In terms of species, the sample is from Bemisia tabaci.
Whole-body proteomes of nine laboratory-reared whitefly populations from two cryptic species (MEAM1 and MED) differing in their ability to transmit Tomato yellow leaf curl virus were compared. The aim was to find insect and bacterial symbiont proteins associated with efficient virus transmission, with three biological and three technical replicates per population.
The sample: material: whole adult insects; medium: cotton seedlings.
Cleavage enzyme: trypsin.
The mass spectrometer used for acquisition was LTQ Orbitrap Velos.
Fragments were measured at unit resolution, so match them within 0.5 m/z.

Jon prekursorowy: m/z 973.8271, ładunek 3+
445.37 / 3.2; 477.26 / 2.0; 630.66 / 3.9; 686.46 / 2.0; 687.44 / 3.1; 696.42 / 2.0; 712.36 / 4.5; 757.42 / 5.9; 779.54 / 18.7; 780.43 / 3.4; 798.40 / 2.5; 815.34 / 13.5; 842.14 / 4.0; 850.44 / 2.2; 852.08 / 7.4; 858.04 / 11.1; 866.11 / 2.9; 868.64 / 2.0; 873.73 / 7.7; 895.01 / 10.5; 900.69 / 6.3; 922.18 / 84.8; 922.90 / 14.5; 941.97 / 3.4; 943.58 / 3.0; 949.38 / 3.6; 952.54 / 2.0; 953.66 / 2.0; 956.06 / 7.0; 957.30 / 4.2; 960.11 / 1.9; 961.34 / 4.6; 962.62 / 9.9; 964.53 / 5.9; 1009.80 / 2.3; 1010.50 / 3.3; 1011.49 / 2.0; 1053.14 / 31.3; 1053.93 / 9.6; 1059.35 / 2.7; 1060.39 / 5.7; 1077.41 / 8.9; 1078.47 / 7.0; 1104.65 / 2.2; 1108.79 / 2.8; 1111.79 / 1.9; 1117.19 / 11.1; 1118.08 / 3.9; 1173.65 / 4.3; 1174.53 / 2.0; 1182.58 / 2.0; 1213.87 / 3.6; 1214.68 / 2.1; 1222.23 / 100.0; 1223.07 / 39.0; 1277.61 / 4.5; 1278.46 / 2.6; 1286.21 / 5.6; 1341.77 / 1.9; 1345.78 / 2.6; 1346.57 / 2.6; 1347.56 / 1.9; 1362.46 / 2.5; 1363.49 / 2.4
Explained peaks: 477.26 -> b4 | 757.42 -> y6-NH3 | 779.54 -> y13^2+ | 798.40 -> b7-NH3 | 815.34 -> b7 | 858.04 -> y22^3+ | 873.73 -> y15^2+ | 922.18 -> y16^2+ | 943.58 -> b17^2+ | 962.62 -> y17-H2O^2+ | 1053.14 -> y18^2+ | 1077.41 -> b9 | 1078.47 -> b9 isotope | 1117.19 -> y19^2+ or b20^2+ | 1173.65 -> y20^2+ | 1222.23 -> y21^2+ | 1286.21 -> y22^2+
Matches:
1. GYQQPLQYVPGMPLSPEFLSRPQMR | 90%
PTMs: none
Formula: C132H203N35O36S2
Theoretical neutral mass: 2918.4571 Da
Error: +0.8 ppm
Explained intensity: 61%
Cleavages seen: 8 of 24
From protein: Uncharacterized protein (BEMITA_LOCUS10395, A0A9P0G2P0)
Precursor neutral mass: 2918.459 Da
Order not shown by the fragments: G1-Q3, L6-Q7, Y8-V9, G11-M12, P13-E17, F18-R25